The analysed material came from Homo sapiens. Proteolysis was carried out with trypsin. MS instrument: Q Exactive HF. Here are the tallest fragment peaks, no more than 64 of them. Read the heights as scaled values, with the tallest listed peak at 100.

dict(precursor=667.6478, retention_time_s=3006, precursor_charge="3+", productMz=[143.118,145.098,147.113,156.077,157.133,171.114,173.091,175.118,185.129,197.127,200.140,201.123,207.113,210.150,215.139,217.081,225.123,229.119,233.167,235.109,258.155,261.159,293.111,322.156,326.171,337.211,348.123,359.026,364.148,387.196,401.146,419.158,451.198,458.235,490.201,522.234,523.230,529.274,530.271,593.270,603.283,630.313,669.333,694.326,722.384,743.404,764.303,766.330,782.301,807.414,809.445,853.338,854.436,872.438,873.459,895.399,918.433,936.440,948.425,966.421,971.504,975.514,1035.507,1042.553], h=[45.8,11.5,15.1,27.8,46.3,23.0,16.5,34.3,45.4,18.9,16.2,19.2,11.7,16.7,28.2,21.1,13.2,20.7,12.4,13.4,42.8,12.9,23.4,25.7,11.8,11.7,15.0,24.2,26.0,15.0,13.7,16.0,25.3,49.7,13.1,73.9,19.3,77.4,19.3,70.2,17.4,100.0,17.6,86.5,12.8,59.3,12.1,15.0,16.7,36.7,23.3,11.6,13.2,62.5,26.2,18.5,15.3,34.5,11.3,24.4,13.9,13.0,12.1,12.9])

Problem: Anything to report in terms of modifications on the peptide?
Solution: Yep: oxidation on M17.

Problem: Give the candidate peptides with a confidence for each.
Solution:
  IASEMAYEAVELTAAEM[+15.9949]R	99%

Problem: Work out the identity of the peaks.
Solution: a2 = 157.133, y1 = 175.118, b2 = 185.129, y2-CH4SO = 258.155, y2 = 322.156, internal SEM = 348.123, internal AYE = 364.148, y3-CH4SO = 387.196, internal ASEM = 419.158, y3 = 451.198, y4-CH4SO = 458.235, y4 = 522.234, y5-CH4SO = 529.274, y5 = 593.270, b6 = 603.283, y6 = 694.326, y7-CH4SO = 743.404, b7 = 766.330, y7 = 807.414, b8 = 895.399, y8-H2O = 918.433, y8 = 936.440, b9-H2O = 948.425, b9 = 966.421, y9 = 1035.507, y10-CH4SO = 1042.553

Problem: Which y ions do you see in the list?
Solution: y1, y2, y3, y4, y5, y6, y7, y8 and y9.

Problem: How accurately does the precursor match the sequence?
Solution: m/z (calc) = 667.6483; error = -0.8 ppm.